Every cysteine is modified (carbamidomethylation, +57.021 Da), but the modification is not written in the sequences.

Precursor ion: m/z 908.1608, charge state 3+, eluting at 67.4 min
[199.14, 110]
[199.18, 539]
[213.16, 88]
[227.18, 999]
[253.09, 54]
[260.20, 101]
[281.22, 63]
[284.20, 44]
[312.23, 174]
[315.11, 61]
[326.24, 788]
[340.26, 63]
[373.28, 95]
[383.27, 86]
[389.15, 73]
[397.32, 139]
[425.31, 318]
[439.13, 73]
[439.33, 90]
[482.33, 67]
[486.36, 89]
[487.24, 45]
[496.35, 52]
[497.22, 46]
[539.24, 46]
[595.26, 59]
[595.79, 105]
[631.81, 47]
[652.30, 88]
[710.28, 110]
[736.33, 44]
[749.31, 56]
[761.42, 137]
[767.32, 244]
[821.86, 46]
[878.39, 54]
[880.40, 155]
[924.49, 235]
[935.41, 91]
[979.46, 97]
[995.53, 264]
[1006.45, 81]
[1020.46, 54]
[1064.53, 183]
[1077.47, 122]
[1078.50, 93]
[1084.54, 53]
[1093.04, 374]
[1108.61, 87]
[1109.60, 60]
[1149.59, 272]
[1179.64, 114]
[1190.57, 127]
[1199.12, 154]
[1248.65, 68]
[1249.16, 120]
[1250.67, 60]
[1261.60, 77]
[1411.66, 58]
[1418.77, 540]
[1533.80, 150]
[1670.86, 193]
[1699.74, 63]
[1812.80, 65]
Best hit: LLVVIGPCSIHDPAAALAYCDLLLK (confidence 0.99)
Mods: only the fixed ones; Elemental formula: C124H204N30O34S2; Backbone bonds with an ion: 17 of 24; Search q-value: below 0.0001
Assigned peaks:
199.14,internal VV
199.18,a2
213.16,internal LV
227.18,b2
253.09,internal HD
260.20,y2
312.23,internal LVV
315.11,internal GPC
326.24,b3
340.26,internal LLL
373.28,y3
389.15,internal CDL
397.32,a4
425.31,b4
439.13,internal YCD
486.36,y4
595.26,internal PCSIH
761.42,y6
924.49,y7
995.53,y8
1064.53,y19²⁺
1084.54,y20-NH3²⁺
1093.04,y20²⁺
1108.61,y9
1149.59,y21²⁺
1179.64,y10
1199.12,y22²⁺
1248.65,y23²⁺
1249.16,y23²⁺+i
1250.67,y11
1418.77,y13
1533.80,y14
1670.86,y15

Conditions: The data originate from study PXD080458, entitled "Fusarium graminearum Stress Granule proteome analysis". Taxonomy: Fusarium graminearum. Sample details: extract: stress granule-enriched fraction. Protein cleavage by trypsin. For these measurements the instrument was Q Exactive.